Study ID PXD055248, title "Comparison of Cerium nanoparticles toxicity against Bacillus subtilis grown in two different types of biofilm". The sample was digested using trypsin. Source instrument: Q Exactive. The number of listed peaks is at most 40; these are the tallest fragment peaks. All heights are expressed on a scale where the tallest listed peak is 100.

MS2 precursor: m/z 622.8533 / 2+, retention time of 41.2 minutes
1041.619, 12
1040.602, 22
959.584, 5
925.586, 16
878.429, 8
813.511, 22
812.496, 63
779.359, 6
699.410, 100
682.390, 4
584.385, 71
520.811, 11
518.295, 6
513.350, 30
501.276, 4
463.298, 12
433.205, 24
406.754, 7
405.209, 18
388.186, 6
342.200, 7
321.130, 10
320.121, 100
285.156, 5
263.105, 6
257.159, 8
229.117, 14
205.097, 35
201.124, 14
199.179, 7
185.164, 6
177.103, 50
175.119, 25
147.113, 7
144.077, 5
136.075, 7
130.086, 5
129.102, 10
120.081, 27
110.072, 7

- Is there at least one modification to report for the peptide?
  Negative.

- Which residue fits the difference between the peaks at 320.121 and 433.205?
  A residue mass of 113.084, that of leucine or isoleucine (L/I), matches the observed gap of 113.084.

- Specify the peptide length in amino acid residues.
  A total of 11 residues.

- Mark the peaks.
  175.119 = y1+ +R, 513.350 = y4+ +PIK, 584.385 = y5+ +A, 699.410 = y6+ +D, 812.496 = y7+ +L, 406.754 = y7++, 925.586 = y8+ +L, 463.298 = y8++, 1040.602 = y9+ +D, 520.811 = y9++, 205.097 = b2+ +GF, 320.121 = b3+ +D, 433.205 = b4+ +L, 682.390 = y6-NH3+, 177.103 = a2+, 405.209 = a4+, 201.124 = DL-CO internal, 229.117 = DL internal, 342.200 = DLL internal, 120.081 = imm F

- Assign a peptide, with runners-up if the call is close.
  GFDLLDAPIKR
Reliability: confident